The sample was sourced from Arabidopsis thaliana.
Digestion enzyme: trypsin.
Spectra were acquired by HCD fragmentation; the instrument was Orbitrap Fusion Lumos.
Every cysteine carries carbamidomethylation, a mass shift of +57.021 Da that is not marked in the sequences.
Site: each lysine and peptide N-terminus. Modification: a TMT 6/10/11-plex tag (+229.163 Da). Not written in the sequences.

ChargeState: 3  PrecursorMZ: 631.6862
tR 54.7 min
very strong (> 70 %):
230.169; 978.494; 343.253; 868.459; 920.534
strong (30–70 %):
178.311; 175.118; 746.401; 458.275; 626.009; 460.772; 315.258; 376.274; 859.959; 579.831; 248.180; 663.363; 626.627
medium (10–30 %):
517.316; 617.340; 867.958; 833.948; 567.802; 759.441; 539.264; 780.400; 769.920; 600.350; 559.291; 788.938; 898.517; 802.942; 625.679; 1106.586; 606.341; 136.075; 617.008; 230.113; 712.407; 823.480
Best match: SLSIERPTYTNLNR, probability 0.99
Modified residues: only the fixed ones | Precursor error: +2.6 ppm | Intensity explained: 46% | Backbone bonds with an ion: 8 of 13 | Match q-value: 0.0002 | Taxon: Arabidopsis thaliana | Order not fixed by the main ion series: S1-S3, I4-E5, P7-T8, T10-N11
Assignments:
  136.075 imm. Y
  175.118 y1
  230.169 tag ion
  458.275 b6²⁺
  517.316 b3
  559.291 y9-NH3²⁺
  567.802 y9²⁺
  617.340 y5
  625.679 prec-H2O³⁺
  626.009 prec-NH3³⁺
  746.401 b11²⁺
  759.441 b5
  780.400 y6
  802.942 b12²⁺
  859.959 b13²⁺
  898.517 b6-NH3
  978.494 y8